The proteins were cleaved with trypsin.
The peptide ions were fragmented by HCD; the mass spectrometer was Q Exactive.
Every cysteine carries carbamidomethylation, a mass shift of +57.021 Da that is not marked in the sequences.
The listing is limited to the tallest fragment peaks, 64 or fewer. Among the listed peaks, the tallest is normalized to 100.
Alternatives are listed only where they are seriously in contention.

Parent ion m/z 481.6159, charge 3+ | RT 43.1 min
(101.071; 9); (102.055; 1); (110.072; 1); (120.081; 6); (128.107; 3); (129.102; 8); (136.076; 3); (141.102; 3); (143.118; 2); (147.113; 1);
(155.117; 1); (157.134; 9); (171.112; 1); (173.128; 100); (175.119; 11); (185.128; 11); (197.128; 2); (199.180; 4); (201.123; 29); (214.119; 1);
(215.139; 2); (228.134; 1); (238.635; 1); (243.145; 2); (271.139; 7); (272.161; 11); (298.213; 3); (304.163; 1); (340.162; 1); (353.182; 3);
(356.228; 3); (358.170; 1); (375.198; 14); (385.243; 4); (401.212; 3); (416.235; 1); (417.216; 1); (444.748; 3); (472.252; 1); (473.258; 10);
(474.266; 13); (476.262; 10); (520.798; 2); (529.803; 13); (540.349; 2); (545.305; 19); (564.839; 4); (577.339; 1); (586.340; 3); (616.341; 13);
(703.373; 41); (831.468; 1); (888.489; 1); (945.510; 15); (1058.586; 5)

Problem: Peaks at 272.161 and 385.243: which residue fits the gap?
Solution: For a gap of 113.082, the match is leucine or isoleucine (L/I), with residue mass 113.084.

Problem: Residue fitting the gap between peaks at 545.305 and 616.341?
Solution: For a gap of 71.036, the match is alanine (A), with residue mass 71.037.

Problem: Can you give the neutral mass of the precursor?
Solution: The value is 1441.826 Da, the product of (m/z − 1.00728) and 3.

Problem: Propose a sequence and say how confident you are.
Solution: {"TVALIK[GG]SAAVAER": "very high"}

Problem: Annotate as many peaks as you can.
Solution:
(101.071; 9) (?); (102.055; 1) (imm E); (110.072; 1) (?); (120.081; 6) (?); (128.107; 3) (?); (129.102; 8) (?); (136.076; 3) (?); (141.102; 3) (?); (143.118; 2) (internal-VA-CO); (147.113; 1) (?);
(155.117; 1) (?); (157.134; 9) (internal-AL-CO); (171.112; 1) (internal-VA); (173.128; 100) (a2); (175.119; 11) (y1); (185.128; 11) (internal-AL); (197.128; 2) (?); (199.180; 4) (?); (201.123; 29) (b2); (214.119; 1) (?);
(215.139; 2) (?); (228.134; 1) (?); (238.635; 1) (?); (243.145; 2) (?); (271.139; 7) (?); (272.161; 11) (b3); (298.213; 3) (internal-ALI); (304.163; 1) (y2); (340.162; 1) (?); (353.182; 3) (?);
(356.228; 3) (internal-IK[GG]); (358.170; 1) (y3-NH3); (375.198; 14) (y3); (385.243; 4) (b4); (401.212; 3) (internal-K[GG]SA); (416.235; 1) (?); (417.216; 1) (?); (444.748; 3) (?); (472.252; 1) (internal-K[GG]SAA); (473.258; 10) (y8(2+));
(474.266; 13) (y4); (476.262; 10) (?); (520.798; 2) (y9-H2O(2+)); (529.803; 13) (y9(2+)); (540.349; 2) (internal-ALIK[GG]); (545.305; 19) (y5); (564.839; 4) (?); (577.339; 1) (y10-H2O(2+)); (586.340; 3) (y10(2+)); (616.341; 13) (y6);
(703.373; 41) (y7); (831.468; 1) (?); (888.489; 1) (?); (945.510; 15) (y8); (1058.586; 5) (y9)